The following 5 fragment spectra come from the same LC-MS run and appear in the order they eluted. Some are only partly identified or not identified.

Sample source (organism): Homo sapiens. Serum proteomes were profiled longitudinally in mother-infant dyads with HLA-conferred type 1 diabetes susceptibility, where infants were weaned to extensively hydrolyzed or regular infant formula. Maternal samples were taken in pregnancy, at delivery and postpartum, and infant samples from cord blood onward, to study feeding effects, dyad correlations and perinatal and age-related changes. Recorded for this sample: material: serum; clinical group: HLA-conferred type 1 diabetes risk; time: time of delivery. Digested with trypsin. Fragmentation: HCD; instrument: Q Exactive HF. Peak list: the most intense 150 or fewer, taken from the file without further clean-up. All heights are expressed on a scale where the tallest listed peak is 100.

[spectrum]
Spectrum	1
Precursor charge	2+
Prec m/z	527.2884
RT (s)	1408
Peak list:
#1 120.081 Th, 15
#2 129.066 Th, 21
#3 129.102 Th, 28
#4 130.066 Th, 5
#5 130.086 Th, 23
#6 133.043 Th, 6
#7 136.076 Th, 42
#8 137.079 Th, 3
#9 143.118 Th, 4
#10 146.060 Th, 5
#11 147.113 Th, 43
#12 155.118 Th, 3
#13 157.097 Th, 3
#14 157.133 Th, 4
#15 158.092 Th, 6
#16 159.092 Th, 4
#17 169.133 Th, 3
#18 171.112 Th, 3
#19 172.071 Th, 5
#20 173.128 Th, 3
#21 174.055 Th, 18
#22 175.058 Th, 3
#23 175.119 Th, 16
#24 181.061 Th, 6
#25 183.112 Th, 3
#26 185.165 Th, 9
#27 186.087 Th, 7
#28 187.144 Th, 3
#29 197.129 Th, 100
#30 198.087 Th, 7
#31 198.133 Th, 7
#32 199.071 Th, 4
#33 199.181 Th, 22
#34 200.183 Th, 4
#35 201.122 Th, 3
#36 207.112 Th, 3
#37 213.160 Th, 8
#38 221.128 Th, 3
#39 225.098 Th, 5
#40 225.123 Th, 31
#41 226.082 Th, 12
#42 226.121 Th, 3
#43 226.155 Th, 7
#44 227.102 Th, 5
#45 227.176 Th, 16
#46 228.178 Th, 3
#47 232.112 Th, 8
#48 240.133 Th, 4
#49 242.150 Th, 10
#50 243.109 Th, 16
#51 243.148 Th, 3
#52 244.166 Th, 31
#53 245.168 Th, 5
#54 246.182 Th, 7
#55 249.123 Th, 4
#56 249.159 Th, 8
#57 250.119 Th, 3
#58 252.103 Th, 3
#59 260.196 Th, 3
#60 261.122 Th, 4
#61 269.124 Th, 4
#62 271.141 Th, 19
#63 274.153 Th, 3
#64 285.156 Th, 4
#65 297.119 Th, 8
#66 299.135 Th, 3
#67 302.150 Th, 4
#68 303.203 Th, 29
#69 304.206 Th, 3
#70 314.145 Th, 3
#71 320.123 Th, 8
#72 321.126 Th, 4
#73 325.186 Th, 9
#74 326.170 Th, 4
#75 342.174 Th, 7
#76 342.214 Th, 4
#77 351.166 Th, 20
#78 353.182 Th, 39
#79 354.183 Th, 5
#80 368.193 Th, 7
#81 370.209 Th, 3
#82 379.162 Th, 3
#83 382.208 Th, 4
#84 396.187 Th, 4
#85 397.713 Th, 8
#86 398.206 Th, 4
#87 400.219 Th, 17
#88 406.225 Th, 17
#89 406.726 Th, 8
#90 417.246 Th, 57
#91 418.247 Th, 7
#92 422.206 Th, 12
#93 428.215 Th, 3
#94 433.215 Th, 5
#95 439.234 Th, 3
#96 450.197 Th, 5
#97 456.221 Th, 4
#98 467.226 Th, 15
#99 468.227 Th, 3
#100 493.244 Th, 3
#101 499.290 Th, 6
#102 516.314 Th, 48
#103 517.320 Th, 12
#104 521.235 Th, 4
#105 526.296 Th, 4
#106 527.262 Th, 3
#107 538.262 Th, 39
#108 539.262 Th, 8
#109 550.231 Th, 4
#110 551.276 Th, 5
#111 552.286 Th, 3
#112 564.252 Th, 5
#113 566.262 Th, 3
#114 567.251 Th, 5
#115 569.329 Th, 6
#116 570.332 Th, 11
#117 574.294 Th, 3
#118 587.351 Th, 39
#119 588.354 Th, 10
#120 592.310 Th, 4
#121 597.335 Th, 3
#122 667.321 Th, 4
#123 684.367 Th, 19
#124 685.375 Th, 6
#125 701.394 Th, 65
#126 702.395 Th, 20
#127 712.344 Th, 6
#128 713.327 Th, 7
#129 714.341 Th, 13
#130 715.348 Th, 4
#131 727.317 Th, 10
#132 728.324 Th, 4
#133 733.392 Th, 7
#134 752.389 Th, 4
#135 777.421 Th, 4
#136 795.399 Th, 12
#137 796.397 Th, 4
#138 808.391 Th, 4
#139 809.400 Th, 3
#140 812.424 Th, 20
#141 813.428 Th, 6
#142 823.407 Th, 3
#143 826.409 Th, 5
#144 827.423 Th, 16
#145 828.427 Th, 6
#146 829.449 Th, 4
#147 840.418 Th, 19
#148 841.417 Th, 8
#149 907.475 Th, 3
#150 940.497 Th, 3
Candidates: {"[Glu->pyro-Glu]-EIQNAVNGVK": "75%"}
Ions assigned:
129.102  y1-H2O
130.086  y1-NH3
143.118  internal AV-CO
147.113  y1
157.097  internal GV
158.092  internal NA-CO
171.112  internal AV
172.071  internal NG
186.087  internal NA
197.129  a2
198.133  a2+i
207.112  b2-H2O
225.123  b2
242.150  internal IQ
243.109  internal QN
246.182  y2
271.141  internal VNG
285.156  internal NAV
303.203  y3
304.206  y3+i
314.145  internal QNA
325.186  a3
353.182  b3
354.183  b3+i
370.209  internal VNGV
400.219  y4-NH3
417.246  y4
418.247  y4+i
450.197  b4-NH3
467.226  b4
468.227  b4+i
499.290  y5-NH3
516.314  y5
517.320  y5+i
521.235  b5-NH3
538.262  b5
539.262  b5+i
587.351  y6
588.354  y6+i
684.367  y7-NH3
685.375  y7-NH3+i
701.394  y7
702.395  y7+i
808.391  b8
809.400  b8+i
812.424  y8-NH3
813.428  y8-NH3+i
829.449  y8

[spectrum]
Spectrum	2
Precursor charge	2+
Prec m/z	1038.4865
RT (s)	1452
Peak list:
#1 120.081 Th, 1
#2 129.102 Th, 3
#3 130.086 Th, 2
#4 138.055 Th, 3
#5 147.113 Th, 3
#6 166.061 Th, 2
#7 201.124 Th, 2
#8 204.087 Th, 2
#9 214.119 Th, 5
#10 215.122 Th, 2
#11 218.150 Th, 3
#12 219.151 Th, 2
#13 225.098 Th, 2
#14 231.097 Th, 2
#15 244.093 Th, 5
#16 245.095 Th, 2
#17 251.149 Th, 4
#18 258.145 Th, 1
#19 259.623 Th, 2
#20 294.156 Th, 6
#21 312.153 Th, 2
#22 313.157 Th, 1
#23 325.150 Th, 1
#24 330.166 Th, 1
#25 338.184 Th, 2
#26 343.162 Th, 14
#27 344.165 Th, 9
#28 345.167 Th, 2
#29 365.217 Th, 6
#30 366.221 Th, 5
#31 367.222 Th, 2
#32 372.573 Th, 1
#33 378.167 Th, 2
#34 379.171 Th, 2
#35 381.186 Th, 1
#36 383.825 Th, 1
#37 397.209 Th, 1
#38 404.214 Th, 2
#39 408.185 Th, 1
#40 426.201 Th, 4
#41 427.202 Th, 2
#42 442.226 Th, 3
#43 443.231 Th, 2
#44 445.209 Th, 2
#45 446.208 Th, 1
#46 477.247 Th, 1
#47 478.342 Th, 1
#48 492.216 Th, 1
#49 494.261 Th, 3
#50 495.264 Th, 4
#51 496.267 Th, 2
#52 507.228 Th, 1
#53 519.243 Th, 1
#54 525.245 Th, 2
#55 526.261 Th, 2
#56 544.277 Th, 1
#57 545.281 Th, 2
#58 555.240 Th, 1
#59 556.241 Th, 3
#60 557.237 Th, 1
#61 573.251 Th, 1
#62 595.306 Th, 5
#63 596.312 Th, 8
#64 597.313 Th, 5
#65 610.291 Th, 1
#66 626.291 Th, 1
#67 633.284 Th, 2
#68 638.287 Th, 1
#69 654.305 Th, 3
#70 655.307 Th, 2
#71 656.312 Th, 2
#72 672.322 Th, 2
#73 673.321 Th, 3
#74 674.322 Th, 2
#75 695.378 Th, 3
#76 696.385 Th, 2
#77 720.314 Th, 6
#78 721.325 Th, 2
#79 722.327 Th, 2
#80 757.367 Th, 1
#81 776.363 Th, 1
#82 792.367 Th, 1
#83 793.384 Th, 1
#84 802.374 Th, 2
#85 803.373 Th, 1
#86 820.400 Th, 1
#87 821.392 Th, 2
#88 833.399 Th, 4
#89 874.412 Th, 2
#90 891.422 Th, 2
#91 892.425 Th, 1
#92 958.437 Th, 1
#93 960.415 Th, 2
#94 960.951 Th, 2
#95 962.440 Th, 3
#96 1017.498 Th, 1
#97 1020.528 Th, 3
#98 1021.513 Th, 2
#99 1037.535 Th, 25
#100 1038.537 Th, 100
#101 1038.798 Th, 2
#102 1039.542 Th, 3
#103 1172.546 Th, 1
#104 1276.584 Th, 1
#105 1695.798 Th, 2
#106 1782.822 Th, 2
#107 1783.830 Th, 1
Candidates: {"[Carbamyl]-IHSGSFQSQVELSNDQEK": "85%"}
Ions assigned:
120.081  imm F
129.102  a1
130.086  y1-NH3
147.113  y1
258.145  y2-H2O
294.156  b2
312.153  internal ELS-H2O
330.166  internal ELS
381.186  b3
404.214  y3
507.228  b5-H2O
519.243  y4
525.245  b5
633.284  y5
654.305  b6-H2O
672.322  b6
720.314  y6
776.363  y13²⁺
833.399  y7
962.440  y8
1172.546  y10-NH3
1276.584  y11
1695.798  y15
1782.822  y16
1783.830  y16+i

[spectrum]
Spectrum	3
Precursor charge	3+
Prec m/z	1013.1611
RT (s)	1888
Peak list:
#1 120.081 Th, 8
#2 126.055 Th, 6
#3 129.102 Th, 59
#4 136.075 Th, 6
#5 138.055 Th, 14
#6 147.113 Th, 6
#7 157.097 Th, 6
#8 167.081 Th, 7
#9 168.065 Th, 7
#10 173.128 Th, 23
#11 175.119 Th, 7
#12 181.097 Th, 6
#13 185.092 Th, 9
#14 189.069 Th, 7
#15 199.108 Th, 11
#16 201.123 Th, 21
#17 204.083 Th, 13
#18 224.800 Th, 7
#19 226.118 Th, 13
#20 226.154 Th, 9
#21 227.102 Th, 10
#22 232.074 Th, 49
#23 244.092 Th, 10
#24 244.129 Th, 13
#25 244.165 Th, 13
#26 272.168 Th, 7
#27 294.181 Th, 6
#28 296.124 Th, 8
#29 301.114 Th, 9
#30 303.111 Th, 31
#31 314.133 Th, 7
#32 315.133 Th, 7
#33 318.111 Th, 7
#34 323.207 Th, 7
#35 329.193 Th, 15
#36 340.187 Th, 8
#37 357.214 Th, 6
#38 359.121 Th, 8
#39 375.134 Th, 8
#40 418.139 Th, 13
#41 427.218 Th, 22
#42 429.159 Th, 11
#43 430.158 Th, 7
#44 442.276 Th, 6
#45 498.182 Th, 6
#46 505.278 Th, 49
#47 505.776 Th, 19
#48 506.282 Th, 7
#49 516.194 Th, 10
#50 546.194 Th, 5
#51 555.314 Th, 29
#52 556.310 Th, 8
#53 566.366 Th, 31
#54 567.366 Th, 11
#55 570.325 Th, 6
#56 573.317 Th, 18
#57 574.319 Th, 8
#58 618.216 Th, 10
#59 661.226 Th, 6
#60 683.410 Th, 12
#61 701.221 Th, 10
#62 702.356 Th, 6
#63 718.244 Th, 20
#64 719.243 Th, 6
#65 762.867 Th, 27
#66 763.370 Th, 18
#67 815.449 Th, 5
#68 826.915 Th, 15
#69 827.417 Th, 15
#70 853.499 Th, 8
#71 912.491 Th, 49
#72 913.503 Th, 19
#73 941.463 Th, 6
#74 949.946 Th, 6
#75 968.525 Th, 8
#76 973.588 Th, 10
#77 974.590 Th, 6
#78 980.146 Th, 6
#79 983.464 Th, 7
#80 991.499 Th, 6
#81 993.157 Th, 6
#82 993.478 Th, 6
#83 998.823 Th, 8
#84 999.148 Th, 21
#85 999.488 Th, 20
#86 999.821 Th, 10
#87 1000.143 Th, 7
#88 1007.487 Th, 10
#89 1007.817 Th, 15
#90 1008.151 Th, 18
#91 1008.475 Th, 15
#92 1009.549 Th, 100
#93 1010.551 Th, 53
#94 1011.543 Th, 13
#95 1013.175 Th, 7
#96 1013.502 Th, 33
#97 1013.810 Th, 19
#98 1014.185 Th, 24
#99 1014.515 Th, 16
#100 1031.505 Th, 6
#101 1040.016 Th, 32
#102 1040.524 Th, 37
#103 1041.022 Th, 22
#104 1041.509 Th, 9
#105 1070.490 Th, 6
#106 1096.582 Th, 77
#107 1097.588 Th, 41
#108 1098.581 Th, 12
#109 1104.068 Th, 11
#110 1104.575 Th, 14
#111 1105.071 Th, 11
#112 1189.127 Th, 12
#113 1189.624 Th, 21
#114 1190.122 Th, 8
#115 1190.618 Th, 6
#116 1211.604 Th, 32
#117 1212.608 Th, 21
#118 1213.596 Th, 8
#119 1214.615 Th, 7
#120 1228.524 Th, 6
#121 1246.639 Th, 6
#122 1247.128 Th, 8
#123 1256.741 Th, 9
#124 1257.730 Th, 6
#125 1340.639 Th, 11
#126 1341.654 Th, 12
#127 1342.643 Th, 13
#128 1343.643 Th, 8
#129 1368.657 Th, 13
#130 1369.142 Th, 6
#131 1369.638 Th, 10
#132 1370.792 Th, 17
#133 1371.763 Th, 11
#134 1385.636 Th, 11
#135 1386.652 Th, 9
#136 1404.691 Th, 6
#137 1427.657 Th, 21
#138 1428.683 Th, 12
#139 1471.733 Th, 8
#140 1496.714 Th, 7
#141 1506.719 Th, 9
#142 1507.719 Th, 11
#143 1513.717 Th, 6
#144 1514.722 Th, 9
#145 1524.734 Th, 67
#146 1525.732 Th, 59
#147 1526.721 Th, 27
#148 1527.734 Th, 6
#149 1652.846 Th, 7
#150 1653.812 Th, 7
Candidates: {"[Carbamyl]-GMADQDGLKPTIDKPSEDSPPLEMLGPR": "90%"}
Ions assigned:
157.097  internal PS-CO
167.081  internal PS-H2O
175.119  y1
181.097  internal PT-H2O
185.092  internal PS
199.108  internal PT
204.083  a2
226.154  internal KP
232.074  b2
244.092  internal DQ
244.129  internal DK
272.168  y2
296.124  internal PSE-H2O
301.114  internal QDG
303.111  b3
314.133  internal PSE
318.111  internal MAD
329.193  y3
340.187  internal PLE
357.214  internal IDK
359.121  internal DQD
418.139  b4
427.218  internal PTID
429.159  internal PSED
430.158  internal ADQD
442.276  y4
505.278  y9²⁺
505.776  y9²⁺+i
506.282  y9²⁺+2i
516.194  internal PSEDS
546.194  b5
555.314  internal PTIDK
573.317  y5
574.319  y5+i
661.226  b6
701.221  b7-NH3
702.356  y6
718.244  b7
719.243  b7+i
762.867  y14²⁺
763.370  y14²⁺+i
815.449  y7
826.915  y15²⁺
827.417  y15²⁺+i
912.491  y8
991.499  y18²⁺
1007.487  parent-NH3³⁺
1007.817  parent-NH3³⁺+i
1008.151  parent-NH3³⁺+2i
1009.549  y9
1010.551  y9+i
1031.505  y19-NH3²⁺
1040.016  y19²⁺
1040.524  y19²⁺+i
1041.022  y19²⁺+2i
1096.582  y10
1097.588  y10+i
1104.068  y20²⁺
1104.575  y20²⁺+i
1105.071  y20²⁺+2i
1189.127  y22²⁺
1189.624  y22²⁺+i
1190.122  y22²⁺+2i
1190.618  y22²⁺+3i
1211.604  y11
1212.608  y11+i
1246.639  y23²⁺
1340.639  y12
1385.636  b13
1496.714  b14-NH3
1506.719  y14-H2O
1507.719  y14-NH3
1513.717  b14
1514.722  b14+i
1524.734  y14
1525.732  y14+i
1652.846  y15

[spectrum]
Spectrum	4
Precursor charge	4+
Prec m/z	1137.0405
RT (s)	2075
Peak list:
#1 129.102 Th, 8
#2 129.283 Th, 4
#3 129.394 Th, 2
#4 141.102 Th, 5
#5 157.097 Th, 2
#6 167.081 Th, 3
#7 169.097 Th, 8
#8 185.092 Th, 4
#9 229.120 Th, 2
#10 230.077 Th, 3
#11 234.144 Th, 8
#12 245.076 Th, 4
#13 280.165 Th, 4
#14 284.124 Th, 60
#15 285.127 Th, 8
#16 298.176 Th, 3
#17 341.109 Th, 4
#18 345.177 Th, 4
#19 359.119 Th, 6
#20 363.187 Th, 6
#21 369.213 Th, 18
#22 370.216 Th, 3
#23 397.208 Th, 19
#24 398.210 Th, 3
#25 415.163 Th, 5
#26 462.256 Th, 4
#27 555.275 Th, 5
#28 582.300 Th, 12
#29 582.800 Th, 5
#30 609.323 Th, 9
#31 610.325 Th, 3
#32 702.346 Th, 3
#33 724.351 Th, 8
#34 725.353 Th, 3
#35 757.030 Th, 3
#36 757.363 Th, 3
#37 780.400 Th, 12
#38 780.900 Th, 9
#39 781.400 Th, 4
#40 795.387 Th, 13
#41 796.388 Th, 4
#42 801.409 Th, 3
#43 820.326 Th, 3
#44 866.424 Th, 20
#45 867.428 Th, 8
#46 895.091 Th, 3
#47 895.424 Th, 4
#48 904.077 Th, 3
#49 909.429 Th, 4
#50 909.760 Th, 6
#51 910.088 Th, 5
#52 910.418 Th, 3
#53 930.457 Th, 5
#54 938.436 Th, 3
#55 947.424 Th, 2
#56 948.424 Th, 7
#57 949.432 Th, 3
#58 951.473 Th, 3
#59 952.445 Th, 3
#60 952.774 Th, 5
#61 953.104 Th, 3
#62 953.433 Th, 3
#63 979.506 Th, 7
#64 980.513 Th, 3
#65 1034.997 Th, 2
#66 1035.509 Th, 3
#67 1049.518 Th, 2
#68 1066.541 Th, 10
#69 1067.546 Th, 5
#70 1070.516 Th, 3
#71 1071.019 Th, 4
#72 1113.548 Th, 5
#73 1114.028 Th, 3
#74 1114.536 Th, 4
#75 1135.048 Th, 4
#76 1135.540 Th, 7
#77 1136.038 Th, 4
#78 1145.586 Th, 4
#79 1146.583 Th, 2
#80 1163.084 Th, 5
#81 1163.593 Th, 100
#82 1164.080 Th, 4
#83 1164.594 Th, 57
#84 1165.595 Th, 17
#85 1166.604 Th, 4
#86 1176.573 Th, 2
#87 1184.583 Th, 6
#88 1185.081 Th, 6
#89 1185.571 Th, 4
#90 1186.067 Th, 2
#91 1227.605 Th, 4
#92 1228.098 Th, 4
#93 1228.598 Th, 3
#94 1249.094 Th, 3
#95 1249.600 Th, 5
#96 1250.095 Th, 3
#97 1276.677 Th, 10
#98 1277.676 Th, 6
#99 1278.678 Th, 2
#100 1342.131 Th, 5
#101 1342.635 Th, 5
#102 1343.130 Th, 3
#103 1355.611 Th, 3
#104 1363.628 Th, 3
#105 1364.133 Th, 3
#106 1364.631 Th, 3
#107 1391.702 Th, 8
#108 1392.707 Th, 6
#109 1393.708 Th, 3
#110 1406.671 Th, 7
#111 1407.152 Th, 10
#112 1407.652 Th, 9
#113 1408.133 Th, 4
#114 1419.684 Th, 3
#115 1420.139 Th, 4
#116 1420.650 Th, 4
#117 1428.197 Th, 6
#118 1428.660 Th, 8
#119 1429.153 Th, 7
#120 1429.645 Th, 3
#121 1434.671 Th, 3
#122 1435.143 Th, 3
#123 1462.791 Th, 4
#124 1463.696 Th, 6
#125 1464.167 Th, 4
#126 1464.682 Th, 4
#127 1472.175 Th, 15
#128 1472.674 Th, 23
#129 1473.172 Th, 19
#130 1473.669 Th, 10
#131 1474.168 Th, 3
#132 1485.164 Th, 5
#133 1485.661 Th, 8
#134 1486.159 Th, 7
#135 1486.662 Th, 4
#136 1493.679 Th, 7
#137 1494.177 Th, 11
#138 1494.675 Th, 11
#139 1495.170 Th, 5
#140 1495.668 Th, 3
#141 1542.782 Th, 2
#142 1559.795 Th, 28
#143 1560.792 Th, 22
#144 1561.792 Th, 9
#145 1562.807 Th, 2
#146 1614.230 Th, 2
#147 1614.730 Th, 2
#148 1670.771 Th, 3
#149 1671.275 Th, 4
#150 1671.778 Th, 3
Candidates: {"LKEC[Carbamidomethyl]C[Carbamidomethyl]EKPLLEK[Carbamyl]SHC[Carbamidomethyl]IAEVENDEMPADLPSLAADFVESK": "75%"}
Ions assigned:
129.102  y1-H2O
141.102  internal PA-CO
157.097  internal PS-CO
167.081  internal PS-H2O
169.097  internal PA
185.092  internal PS
229.120  internal EV
230.077  internal ND
234.144  y2
245.076  internal DE
280.165  internal LPS-H2O
284.124  internal PAD
285.127  internal PAD+i
298.176  internal LPS
341.109  internal END-H2O
345.177  y3-H2O
359.119  internal END
363.187  y3
369.213  internal PSLA
370.216  internal PSLA+i
397.208  internal PADL
398.210  internal PADL+i
415.163  internal MPAD
462.256  y4
555.275  internal PSLAAD
582.300  y11²⁺
582.800  y11²⁺+i
609.323  y5
610.325  y5+i
724.351  y6
725.353  y6+i
757.030  b18³⁺
757.363  b18³⁺+i
780.400  y15²⁺
780.900  y15²⁺+i
781.400  y15²⁺+2i
795.387  y7
796.388  y7+i
820.326  b6
866.424  y8
867.428  y8+i
909.429  b22³⁺
909.760  b22³⁺+i
910.088  b22³⁺+2i
910.418  b22³⁺+3i
948.424  b7
949.432  b7+i
952.445  b23³⁺
952.774  b23³⁺+i
953.104  b23³⁺+2i
953.433  b23³⁺+3i
979.506  y9
980.513  y9+i
1034.997  b16²⁺
1049.518  y10-NH3
1066.541  y10
1067.546  y10+i
1070.516  b17²⁺
1071.019  b17²⁺+i
1135.048  b18²⁺
1135.540  b18²⁺+i
1136.038  b18²⁺+2i
1145.586  y11-H2O
1146.583  y11-H2O+i
1163.593  y11
1164.594  y11+i
1165.595  y11+2i
1166.604  y11+3i
1184.583  b19²⁺
1185.081  b19²⁺+i
1249.094  b20²⁺
1249.600  b20²⁺+i
1250.095  b20²⁺+2i
1276.677  y12
1277.676  y12+i
1278.678  y12+2i
1363.628  b22²⁺
1364.133  b22²⁺+i
1364.631  b22²⁺+2i
1391.702  y13
1392.707  y13+i
1393.708  y13+2i
1435.143  y26-H2O²⁺
1485.164  b24-NH3²⁺
1485.661  b24-NH3²⁺+i
1486.159  b24-NH3²⁺+2i
1486.662  b24-NH3²⁺+3i
1493.679  b24²⁺
1494.177  b24²⁺+i
1494.675  b24²⁺+2i
1495.170  b24²⁺+3i
1559.795  y15
1560.792  y15+i
1561.792  y15+2i
1562.807  y15+3i

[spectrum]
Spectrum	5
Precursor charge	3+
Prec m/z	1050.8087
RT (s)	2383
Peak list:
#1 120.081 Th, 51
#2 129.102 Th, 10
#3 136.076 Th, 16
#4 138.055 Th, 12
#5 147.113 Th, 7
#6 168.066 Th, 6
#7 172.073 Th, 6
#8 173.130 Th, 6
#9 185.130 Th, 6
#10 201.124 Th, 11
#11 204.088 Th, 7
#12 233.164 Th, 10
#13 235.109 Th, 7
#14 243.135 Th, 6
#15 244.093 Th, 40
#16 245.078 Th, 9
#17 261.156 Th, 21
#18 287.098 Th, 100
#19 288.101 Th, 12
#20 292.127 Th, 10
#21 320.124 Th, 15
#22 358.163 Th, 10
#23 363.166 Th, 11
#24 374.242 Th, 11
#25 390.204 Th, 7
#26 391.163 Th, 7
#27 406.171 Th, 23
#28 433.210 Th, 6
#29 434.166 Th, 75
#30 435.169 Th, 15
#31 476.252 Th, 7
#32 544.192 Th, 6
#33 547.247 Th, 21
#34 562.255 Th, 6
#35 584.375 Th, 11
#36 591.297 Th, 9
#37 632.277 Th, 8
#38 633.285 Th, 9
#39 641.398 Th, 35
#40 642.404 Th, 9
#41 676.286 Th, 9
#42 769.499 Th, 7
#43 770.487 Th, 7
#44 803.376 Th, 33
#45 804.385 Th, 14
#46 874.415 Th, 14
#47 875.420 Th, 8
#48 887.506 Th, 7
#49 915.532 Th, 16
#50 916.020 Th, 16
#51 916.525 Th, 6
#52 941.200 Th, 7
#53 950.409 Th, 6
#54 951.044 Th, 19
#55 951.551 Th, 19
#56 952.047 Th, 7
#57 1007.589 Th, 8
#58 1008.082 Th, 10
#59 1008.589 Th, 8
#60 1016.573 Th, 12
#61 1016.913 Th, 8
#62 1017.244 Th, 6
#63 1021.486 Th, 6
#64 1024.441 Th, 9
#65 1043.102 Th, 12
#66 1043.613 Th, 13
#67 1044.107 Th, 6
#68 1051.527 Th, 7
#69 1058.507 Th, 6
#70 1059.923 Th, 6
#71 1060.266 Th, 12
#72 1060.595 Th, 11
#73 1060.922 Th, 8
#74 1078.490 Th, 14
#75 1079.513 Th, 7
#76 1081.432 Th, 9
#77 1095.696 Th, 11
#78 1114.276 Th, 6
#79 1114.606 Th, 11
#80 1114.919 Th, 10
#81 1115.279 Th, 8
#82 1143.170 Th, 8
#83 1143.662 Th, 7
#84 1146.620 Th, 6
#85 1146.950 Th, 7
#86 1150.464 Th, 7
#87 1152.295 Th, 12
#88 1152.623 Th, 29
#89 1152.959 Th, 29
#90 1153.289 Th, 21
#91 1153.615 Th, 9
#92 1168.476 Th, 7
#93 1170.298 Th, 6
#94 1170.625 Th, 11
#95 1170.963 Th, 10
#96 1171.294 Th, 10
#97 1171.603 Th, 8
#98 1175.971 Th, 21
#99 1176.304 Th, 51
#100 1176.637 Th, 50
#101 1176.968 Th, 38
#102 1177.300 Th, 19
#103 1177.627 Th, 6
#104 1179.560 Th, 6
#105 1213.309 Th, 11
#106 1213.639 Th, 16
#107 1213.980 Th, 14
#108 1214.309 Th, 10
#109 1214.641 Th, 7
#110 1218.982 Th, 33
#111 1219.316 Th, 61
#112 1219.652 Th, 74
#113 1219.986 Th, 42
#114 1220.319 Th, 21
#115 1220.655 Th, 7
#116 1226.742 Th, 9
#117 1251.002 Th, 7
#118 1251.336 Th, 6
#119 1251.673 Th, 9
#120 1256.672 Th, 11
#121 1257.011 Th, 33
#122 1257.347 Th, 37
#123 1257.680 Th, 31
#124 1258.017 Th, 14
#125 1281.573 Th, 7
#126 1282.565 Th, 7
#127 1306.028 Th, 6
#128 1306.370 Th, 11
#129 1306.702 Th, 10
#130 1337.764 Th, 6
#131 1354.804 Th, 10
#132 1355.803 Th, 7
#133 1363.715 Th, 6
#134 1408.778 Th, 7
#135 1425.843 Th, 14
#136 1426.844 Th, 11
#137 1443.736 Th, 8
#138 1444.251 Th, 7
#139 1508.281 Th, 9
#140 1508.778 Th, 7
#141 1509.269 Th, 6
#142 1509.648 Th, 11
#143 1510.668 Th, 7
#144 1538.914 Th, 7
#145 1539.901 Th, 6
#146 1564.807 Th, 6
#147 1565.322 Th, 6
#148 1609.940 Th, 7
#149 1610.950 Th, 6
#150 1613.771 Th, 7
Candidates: no reliable match